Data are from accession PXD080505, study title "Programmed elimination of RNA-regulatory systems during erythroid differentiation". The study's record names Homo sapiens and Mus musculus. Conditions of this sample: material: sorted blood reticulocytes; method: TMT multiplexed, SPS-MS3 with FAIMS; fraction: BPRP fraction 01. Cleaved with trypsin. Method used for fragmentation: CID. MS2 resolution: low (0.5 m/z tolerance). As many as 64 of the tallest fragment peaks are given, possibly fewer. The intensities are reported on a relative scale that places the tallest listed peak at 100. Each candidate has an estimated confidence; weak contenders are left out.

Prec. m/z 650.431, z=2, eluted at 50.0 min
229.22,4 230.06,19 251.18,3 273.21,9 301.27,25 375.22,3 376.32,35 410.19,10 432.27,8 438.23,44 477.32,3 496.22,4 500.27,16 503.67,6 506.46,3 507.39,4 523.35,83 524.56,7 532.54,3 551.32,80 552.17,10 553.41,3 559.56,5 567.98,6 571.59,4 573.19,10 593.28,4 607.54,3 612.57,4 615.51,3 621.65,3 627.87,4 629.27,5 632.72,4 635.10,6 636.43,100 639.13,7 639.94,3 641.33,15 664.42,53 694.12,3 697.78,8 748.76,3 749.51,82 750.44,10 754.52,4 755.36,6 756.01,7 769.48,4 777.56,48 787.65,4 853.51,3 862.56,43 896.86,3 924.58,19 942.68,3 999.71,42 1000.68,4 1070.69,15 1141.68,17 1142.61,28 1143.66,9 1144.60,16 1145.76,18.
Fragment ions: y3 at 636.43, y2 or a3 at 523.35, y4 at 749.51, b3 at 551.32, b4 at 664.42, b5 at 777.56, b2 at 438.23, y5 at 862.56, y6 at 999.71, y1 at 376.32, b1 at 301.27, b6 at 924.58, y6^2 at 500.27, precursor-H2O^2 at 641.33, a2 at 410.19, y4 M+1 at 750.44, b3 M+1 at 552.17, a1 at 273.21, y6 M+1 at 1000.68, y4^2 at 375.22
Assignment: [TMT6plex]-AHLILFK[TMT6plex]
Reliability: almost certain, 98%
Alternative assignments: n/a
PTMs: a TMT 6/10/11-plex tag on the N-terminus and a TMT 6/10/11-plex tag on K7
Molecular formula: C58[13C]8H108N12[15N]2O12
Calculated monoisotopic mass: 1298.8480 Da
Explained intensity: 72%
Bonds covered: 6 of 6